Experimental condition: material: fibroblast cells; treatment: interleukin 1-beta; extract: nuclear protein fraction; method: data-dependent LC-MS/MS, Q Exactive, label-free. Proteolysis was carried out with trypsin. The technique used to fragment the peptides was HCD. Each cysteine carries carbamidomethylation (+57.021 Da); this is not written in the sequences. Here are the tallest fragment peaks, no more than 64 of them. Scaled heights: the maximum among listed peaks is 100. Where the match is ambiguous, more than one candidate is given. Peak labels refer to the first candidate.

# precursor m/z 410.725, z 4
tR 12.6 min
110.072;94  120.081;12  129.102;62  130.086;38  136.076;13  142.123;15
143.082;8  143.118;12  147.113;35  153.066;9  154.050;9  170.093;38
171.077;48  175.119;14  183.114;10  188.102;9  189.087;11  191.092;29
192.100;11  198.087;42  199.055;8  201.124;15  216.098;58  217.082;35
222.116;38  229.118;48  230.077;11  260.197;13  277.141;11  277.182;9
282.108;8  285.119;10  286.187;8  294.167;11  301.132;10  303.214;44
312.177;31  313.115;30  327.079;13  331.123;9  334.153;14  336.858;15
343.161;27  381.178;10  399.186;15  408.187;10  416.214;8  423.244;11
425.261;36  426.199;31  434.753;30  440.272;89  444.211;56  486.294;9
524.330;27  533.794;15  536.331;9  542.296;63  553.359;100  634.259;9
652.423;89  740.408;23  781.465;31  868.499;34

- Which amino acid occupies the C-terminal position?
  Lysine (K).

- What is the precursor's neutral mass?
  The calculation (m/z − 1.00728) × 4 returns 1638.871 Da.

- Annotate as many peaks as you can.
  147.11 y1+
303.21 y2+
440.27 y3+
553.36 y4+
277.18 y4++
652.42 y5+
781.47 y6+
868.50 y7+
434.75 y7++
542.30 y10++
229.12 b2+
343.16 b3+
444.21 b4+
129.10 y1-H2O+
130.09 y1-NH3+
286.19 y2-NH3+
423.24 y3-NH3+
536.33 y4-NH3+
426.20 b4-H2O+
201.12 a2+
416.21 a4+
171.08 internal TS-H2O
188.10 internal NT-CO
189.09 internal TS
198.09 internal NT-H2O
216.10 internal NT
217.08 internal SE
230.08 internal DN
294.17 internal HR
313.12 internal DNT-H2O
331.12 internal DNT
110.07 imm. H

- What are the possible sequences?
  LDNTLGGTSEVIHRK
Estimated probability: 0.99

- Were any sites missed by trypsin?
  1, on the C-terminal side of R14.

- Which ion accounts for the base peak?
  m/z 553.359 represents y4+, namely the last 4 residues (IHRK), charge 1+.

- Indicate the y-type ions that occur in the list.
  y1, y2, y3, y4, y5, y6, y7 and y10.